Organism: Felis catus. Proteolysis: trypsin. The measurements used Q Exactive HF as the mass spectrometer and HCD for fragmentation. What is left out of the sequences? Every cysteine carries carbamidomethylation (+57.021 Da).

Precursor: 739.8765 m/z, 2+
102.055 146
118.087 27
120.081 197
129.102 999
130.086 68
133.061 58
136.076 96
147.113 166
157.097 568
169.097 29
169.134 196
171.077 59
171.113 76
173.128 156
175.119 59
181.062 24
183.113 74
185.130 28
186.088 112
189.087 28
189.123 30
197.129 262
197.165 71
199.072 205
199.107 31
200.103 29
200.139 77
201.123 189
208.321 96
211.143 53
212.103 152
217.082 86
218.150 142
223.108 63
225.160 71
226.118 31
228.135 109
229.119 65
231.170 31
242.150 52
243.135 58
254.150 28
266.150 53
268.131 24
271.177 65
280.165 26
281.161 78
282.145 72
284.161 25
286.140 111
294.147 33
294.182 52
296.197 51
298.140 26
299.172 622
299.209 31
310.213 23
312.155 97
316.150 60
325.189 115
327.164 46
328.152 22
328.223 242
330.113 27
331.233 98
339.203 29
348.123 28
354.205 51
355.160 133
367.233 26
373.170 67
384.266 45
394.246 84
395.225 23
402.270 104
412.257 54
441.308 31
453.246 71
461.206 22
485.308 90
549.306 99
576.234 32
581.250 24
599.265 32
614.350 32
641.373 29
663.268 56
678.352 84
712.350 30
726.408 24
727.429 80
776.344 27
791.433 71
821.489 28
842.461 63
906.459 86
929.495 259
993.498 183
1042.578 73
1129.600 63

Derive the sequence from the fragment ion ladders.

A neutral mass of 1477.738 Da follows from the precursor at m/z 739.8765 with charge 2+.

y series, read from the C-terminus, starting from water plus a proton (19.018):
y1 147.113: +128.095 = K
y2 218.150: +71.037 = A
y3 331.233: +113.083 = L/I
y4 402.270: +71.037 = A
y5 549.306: +147.036 = M(+15.99)
y6 678.352: +129.046 = E
y7 791.433: +113.081 = L/I
y8 906.459: +115.026 = D
y9 993.498: +87.039 = S
Subtracting the last y ion from MH+: 485.25 = a gap of unknown composition

b-ion ladder, read starting at the N-terminus, from a single proton (1.007):
b? 157.097: +156.090 = a gap that could be R, or G + V
b? 286.140: +129.043 = E
b? 373.170: +87.030 = S

From b 373.170, y 993.498 and the neutral mass: 113.08 = L/I

Result: [156.090]ESLSDLEM(+15.99)ALAK, incomplete where a mass is shown. L = Leu or Ile.

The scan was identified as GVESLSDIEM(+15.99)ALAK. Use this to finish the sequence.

Gap 156.090 -> GV (156.090)
Total: 1477.733 Da calculated, 1477.738 Da from the precursor.

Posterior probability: 99%
Identified fragments:
* 129.102 = a2
* 157.097 = b2
* 929.495 = y9-CH4SO
* 201.123 = y2-NH3
* 993.498 = y9
* 147.113 = y1
* 102.055 = immonium E
* 218.150 = y2
* 355.160 = b4-H2O
* 286.140 = b3
* 402.270 = y4
* 549.306 = y5
* 331.233 = y3
* 485.308 = y5-CH4SO
* 906.459 = y8
* 678.352 = y6
* 200.139 = y2-H2O
* 1042.578 = y10-CH4SO
* 791.433 = y7
* 130.086 = y1-NH3
* 373.170 = b4
* 842.461 = y8-CH4SO
* 316.150 = internal VES
* 614.350 = y6-CH4SO
* 348.123 = internal EM(+15.99)A
* 330.113 = internal EM(+15.99)A-H2O
* 298.140 = internal VES-H2O
* 268.131 = b3-H2O
* 461.206 = internal IEM(+15.99)A